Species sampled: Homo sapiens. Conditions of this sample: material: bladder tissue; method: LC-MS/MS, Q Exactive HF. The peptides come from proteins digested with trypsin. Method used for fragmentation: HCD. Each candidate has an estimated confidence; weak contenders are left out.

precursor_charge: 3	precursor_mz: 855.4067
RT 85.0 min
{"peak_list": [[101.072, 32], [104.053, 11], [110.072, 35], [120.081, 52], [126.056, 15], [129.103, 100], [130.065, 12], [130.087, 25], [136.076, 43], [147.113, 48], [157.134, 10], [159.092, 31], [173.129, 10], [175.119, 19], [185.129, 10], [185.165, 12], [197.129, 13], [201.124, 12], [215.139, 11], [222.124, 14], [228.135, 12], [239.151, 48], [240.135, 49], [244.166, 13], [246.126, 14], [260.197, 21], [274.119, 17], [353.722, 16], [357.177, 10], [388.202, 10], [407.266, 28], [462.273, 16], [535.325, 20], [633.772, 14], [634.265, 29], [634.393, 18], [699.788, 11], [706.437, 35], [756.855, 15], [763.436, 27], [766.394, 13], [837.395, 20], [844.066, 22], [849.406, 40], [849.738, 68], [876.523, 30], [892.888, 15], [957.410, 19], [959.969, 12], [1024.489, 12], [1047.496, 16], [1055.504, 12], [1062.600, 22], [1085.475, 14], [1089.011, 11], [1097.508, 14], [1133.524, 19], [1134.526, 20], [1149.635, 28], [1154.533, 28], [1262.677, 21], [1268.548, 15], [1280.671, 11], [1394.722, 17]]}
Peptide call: QKMEEMQQHNMSWIEVQFLK (firm)
Calculated monoisotopic mass: 2563.2022 Da
Share of listed intensity explained: 69%
Organism: Homo sapiens
Residues the ladder does not order: Q1-K2, M6-Q8
Fragment assignments: 129.10 y1-18, 849.74 precursor-17^3, 120.08 imm(F), 240.14 b2-17, 239.15 b2-18, 147.11 y1, 849.41 precursor-18^3, 110.07 imm(H), 101.07 a1, 159.09 imm(W), 876.52 y7, 634.27 b10-17^2, 1149.64 y9, 1154.53 y18^2, 407.27 y3, 763.44 y6, 130.09 y1-17, 1062.60 y8, 260.20 y2, 535.33 y4, 957.41 b15-17^2, 634.39 y5, 274.12 SW internal, 1394.72 y11, 892.89 b14-17^2, 246.13 SW-28 internal, 633.77 b10-18^2, 766.39 y12^2, 1024.49 y16^2, 228.14 VQ internal, 959.97 y15^2, 1089.01 y17^2, 104.05 imm(M), 1280.67 y10, 699.79 b11-17^2, 357.18 EVQ internal, 388.20 b3